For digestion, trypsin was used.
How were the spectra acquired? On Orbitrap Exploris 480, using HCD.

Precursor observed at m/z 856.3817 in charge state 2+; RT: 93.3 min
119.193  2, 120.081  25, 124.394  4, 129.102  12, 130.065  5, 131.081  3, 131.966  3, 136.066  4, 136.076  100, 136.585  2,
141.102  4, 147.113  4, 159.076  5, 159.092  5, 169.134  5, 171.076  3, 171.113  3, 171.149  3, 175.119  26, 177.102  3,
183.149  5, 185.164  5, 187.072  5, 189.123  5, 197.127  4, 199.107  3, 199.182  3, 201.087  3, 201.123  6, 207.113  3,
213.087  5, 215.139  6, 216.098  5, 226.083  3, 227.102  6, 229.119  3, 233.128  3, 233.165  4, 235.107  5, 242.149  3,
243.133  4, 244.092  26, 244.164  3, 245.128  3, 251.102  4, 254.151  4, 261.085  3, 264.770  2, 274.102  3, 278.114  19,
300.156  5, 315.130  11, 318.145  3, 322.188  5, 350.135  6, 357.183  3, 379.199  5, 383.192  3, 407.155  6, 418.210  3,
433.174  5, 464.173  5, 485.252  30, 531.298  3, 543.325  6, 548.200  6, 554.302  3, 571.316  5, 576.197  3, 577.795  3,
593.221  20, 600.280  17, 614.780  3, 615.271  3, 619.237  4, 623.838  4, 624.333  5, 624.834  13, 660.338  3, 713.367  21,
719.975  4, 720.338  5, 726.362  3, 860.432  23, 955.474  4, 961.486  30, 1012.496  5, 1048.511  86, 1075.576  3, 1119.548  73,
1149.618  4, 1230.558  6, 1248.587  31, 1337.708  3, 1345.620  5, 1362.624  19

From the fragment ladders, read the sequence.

The neutral mass is 1710.749 Da for the 2+ precursor at m/z 856.3817.

From a start of water plus a proton (19.018), the y ions read from the C-terminal end:
y1 175.119: +156.101 = R
y2 322.188: +147.069 = F
y3 485.252: +163.064 = Y
y4 600.280: +115.028 = D
y5 713.367: +113.087 = L/I
y6 860.432: +147.065 = F
y7 961.486: +101.054 = T
y8 1048.511: +87.025 = S
y9 1119.548: +71.037 = A
y10 1248.587: +129.039 = E
y11 1362.624: +114.037 = N
How far from the last y ion to MH+? 349.13 = a gap that may be W + Y (this step gives no order)

With a proton (1.007) as the starting point, the b ladder from the N-terminus reads:
b 187.072: +186.065 = a gap that may be W, or A + D, or E + G (this step gives no order)
b 350.135: +163.063 = Y
b 464.173: +114.038 = N
b 593.221: +129.048 = E

So far the sequence reads <186.065>YNEASTFLDYFR, with masses in place of the unread parts. Each L may be isoleucine.

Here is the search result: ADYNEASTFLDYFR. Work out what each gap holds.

186.065 Da is AD, whose residues add up to 186.064.
Peptide mass: 1710.753 Da (calculated).

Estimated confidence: 99%
Matched peaks: immonium Y (136.076), y(8) (1048.511), y(9) (1119.548), y(10) (1248.587), y(3) (485.252), y(7) (961.486), y(1) (175.119), NE internal (244.092), immonium F (120.081), y(6) (860.432), y(5) (713.367), b(5) (593.221), YN internal (278.114), y(11) (1362.624), y(4) (600.280), NEA internal (315.130), YNE internal (407.155), b(3) (350.135), LD-CO internal (201.123), b(4) (464.173), b(2) (187.072), y(11)-NH3 (1345.620), NE-CO internal (216.098), a(2) (159.076), y(2) (322.188), EA internal (201.087), LD internal (229.119), NE-H2O internal (226.083), b(5)-NH3 (576.197)